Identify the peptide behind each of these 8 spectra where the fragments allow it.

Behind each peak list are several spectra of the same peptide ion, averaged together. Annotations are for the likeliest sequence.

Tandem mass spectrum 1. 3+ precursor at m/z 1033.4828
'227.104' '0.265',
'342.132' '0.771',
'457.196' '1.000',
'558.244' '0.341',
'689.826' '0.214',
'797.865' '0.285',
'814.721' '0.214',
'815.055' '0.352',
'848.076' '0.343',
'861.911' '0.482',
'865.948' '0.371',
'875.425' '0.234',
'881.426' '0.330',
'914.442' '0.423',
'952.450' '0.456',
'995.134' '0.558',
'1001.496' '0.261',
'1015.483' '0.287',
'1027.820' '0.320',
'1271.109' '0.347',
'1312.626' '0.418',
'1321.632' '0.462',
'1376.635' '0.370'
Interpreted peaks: 227.104: y2-H2O; 342.132: y3-H2O; 457.196: y4; 558.244: y5; 689.826: b13^2; 797.865: b15^2; 861.911: b16^2; 914.442: b9; 1015.483: b10; 1027.820: parent-NH3^3; 1271.109: b24^2; 1312.626: b25-H2O^2; 1321.632: b25^2; 1376.635: y13
Proposed peptide: KPAGNFSPDTPHESEKPAPSTHEVTPDEP (confidence 0.90)
Protein match: Uncharacterized protein YfhG (yfhG, P0AD44) | Taxon: Escherichia coli

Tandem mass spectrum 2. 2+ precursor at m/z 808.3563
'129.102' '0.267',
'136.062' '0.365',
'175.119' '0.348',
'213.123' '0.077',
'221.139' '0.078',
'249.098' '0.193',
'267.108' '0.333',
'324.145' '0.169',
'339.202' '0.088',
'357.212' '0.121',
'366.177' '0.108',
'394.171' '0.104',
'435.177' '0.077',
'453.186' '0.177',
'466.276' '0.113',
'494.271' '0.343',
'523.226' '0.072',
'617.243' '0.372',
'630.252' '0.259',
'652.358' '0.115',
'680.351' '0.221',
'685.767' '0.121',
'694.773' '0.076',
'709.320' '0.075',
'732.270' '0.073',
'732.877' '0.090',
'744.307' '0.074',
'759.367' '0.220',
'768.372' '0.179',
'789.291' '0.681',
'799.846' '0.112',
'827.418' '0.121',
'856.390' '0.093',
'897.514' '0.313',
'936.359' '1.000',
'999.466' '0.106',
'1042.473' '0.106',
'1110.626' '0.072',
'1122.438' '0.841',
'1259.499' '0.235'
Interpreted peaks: 175.119: y1; 249.098: int(EH-H2O); 267.108: int(EH); 324.145: int(HW); 339.202: b3-H2O; 357.212: b3; 366.177: int(VEH); 435.177: int(EHW-H2O); 453.186: int(EHW); 466.276: a4; 494.271: b4; 617.243: y4; 630.252: y9^2; 652.358: a5; 680.351: b5; 685.767: y10-H2O^2; 694.773: y10^2; 732.270: y5; 744.307: y11^2; 759.367: parent-H3PO4^2; 789.291: y6; 799.846: parent-NH3^2; 827.418: b6; 936.359: y7; 999.466: b8; 1122.438: y8; 1259.499: y9
Proposed peptide: KVEHWFGDY(ph)AQR (confidence 0.99)
Protein match: T-protein (tyrA, P07023) | Taxon: Escherichia coli

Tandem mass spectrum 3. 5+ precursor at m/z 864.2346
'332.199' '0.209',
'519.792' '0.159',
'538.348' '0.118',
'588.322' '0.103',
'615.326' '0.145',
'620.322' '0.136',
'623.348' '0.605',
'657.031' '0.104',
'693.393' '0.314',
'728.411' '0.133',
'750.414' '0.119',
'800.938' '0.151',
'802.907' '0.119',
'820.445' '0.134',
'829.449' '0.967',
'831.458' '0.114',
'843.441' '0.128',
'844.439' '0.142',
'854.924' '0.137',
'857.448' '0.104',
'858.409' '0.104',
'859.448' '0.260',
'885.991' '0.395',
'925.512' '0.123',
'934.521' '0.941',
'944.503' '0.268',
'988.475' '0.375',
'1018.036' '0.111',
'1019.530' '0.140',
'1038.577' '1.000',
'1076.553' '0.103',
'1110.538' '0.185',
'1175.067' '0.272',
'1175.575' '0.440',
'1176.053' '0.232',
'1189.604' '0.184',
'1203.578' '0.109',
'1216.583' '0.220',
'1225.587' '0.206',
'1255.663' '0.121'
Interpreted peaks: 332.199: b3; 519.792: y10^2; 588.322: y11^2; 615.326: y6; 623.348: y18^3; 657.031: y19^3; 693.393: y13^2; 728.411: y7; 750.414: y14^2; 800.938: y15^2; 820.445: y16-H2O^2; 829.449: y16^2; 885.991: y17^2; 925.512: y18-H2O^2; 934.521: y18^2; 988.475: b17^2; 1019.530: b9; 1038.577: y10; 1076.553: b10; 1110.538: b19^2; 1175.067: b20^2; 1175.575: b20^2 isotope; 1216.583: b21-H2O^2; 1225.587: b21^2
Proposed peptide: LFALDKMAEGPFPEHYEPFETPLGTNPLHPNVISNPAAR (confidence 0.90)
Protein match: Formate dehydrogenase-O major subunit (fdoG, P32176) | Taxon: Escherichia coli

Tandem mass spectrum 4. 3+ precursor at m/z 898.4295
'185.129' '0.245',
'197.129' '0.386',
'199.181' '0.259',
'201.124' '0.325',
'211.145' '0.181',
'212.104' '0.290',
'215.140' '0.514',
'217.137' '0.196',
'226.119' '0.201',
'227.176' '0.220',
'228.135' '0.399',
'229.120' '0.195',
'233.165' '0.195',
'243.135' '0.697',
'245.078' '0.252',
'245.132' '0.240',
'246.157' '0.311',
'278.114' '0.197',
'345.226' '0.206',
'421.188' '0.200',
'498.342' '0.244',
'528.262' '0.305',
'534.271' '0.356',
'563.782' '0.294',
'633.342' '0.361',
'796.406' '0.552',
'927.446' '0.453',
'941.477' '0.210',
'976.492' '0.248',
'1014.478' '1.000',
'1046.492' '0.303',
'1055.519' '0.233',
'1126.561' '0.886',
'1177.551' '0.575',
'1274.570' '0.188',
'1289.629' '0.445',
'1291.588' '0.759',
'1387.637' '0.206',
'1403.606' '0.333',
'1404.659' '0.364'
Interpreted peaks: 185.129: b2; 217.137: int(IM-CO); 228.135: int(LN); 245.132: int(IM); 278.114: int(NY); 421.188: y3; 528.262: b9^2; 534.271: y4; 563.782: b10^2; 633.342: y5; 796.406: y6; 927.446: y7; 941.477: b8; 1014.478: y8; 1055.519: b9; 1126.561: b10; 1177.551: y9; 1274.570: y10-NH3; 1289.629: b11; 1291.588: y10; 1387.637: y11-NH3; 1404.659: y11
Proposed peptide: LALHEFTENAYLNYSMYVIMDR (confidence 0.99)
Protein match: DNA topoisomerase 4 subunit A (parC, P0AFI2) | Taxon: Escherichia coli

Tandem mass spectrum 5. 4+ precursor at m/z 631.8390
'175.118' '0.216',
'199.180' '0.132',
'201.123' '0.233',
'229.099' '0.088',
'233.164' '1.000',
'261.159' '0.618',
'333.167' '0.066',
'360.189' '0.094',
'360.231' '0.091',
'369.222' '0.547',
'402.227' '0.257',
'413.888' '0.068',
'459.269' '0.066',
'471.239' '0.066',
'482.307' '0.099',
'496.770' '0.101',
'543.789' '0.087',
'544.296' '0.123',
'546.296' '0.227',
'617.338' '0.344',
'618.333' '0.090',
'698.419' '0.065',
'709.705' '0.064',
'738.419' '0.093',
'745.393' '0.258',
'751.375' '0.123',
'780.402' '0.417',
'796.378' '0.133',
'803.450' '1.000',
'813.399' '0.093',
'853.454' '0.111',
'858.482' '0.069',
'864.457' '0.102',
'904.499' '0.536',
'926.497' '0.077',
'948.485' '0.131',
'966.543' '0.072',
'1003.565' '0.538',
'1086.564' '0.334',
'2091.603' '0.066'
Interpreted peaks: 175.118: y1; 459.269: y4; 543.789: y10^2; 546.296: y5; 617.338: y6; 618.333: y6 isotope; 745.393: y7; 780.402: b8; 858.482: y8; 864.457: y16-NH3^2; 948.485: b10; 1086.564: y10
Proposed peptide: LAHSSGINPAYLTIPMLQASNLGR (confidence 0.90)
Protein match: Anaerobic C4-dicarboxylate transporter DcuC (dcuC, P0ABP3) | Taxon: Escherichia coli

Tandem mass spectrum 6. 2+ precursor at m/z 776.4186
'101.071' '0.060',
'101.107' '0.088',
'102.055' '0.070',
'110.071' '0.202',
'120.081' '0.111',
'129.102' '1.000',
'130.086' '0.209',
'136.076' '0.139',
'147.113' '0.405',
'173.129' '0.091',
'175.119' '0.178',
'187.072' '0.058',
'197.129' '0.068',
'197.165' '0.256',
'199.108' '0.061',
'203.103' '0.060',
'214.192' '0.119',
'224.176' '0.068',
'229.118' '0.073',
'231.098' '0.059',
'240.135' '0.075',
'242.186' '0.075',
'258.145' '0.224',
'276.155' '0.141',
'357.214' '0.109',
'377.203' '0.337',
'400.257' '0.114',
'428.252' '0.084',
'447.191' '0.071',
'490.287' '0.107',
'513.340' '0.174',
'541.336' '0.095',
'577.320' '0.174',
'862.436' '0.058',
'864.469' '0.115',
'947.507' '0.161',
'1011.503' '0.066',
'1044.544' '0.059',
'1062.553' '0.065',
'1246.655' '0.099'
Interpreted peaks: 101.107: a1; 102.055: imm. E; 129.102: y1-H2O; 130.086: y1-NH3; 147.113: y1; 187.072: int(DA); 203.103: int(TE-CO); 214.192: a2; 224.176: b2-H2O; 229.118: int(ID); 231.098: int(TE); 242.186: b2; 258.145: y2-H2O; 276.155: y2; 357.214: b3; 377.203: y3; 400.257: a4; 428.252: b4; 447.191: int(DAIM(ox)); 490.287: y4; 513.340: a5; 541.336: b5; 577.320: y5; 862.436: b8; 864.469: y8; 947.507: y9-CH4SO; 1011.503: y9; 1044.544: b10-H2O; 1062.553: b10; 1246.655: y12-CH4SO
Proposed peptide: KIDAIM(ox)SSLSITEK (confidence 0.99)
Protein match: Histidine-binding periplasmic protein (hisJ, P0AEU0) | Taxon: Escherichia coli

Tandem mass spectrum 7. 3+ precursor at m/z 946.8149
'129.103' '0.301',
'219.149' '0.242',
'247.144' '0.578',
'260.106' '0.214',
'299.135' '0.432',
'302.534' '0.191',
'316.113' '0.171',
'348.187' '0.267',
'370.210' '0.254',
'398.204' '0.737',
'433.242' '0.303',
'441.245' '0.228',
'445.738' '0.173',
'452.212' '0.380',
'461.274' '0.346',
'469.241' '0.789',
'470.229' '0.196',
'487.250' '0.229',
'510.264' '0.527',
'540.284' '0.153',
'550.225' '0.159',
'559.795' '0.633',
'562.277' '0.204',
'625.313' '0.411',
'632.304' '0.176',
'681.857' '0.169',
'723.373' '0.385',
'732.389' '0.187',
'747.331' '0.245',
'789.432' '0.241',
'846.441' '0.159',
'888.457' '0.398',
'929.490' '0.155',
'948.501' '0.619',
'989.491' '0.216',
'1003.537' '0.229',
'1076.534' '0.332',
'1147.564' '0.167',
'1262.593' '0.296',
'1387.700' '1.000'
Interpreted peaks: 129.103: y1-H2O; 433.242: y4; 445.738: b8^2; 510.264: b9^2; 559.795: b10^2; 625.313: b11^2; 681.857: b12^2; 723.373: b13-H2O^2; 732.389: b13^2; 846.441: b15^2; 888.457: y9; 989.491: y10; 1076.534: y11; 1147.564: y12; 1262.593: y13
Proposed peptide: KLDVEAPHEVMLTIDASTGQNGVSQAK (confidence 0.90)

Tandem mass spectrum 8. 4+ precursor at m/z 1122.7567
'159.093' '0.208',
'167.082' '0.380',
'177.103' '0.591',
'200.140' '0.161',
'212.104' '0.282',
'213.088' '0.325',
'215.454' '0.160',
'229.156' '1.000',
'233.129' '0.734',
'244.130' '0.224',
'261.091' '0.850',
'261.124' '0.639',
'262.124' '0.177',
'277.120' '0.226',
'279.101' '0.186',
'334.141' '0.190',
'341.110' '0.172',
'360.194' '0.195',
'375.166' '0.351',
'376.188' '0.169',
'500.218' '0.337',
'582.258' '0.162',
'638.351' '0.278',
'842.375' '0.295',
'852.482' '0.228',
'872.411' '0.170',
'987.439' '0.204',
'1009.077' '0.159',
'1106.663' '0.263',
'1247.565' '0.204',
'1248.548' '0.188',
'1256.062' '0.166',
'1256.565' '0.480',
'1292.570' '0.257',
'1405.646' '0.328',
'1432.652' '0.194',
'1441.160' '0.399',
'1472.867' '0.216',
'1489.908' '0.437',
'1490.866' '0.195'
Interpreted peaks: 159.093: imm. W; 261.091: y2-H2O; 262.124: int(FGG); 279.101: y2; 334.141: int(GFE); 360.194: int(PYV); 375.166: int(NPY); 582.258: y5; 842.375: y7; 872.411: b7; 987.439: b8; 1247.565: b22-H2O^2; 1248.548: b35^3; 1256.565: b22^2; 1292.570: b11; 1405.646: b12; 1432.652: b27-NH3^2; 1441.160: b27^2
Proposed peptide: LGWSQYHDTGFINNN(deam)GPTHENQLGAGAFGGYQVNPYVGFEM (confidence 0.60) or LGWSQYHDTGFINN(deam)NGPTHENQLGAGAFGGYQVNPYVGFEM (confidence 0.10) or LGWSQYHDTGFIN(deam)NNGPTHENQLGAGAFGGYQVNPYVGFEM (confidence 0.05) or LGWSQYHDTGFINNNGPTHEN(deam)QLGAGAFGGYQVNPYVGFEM (confidence 0.05)
Positional isomers that this scan does not fully resolve.
Protein match: Outer membrane protein A (ompA, P0A910) | Taxon: Escherichia coli

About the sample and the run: Sample organism: Escherichia coli. The fragmentation method was HCD.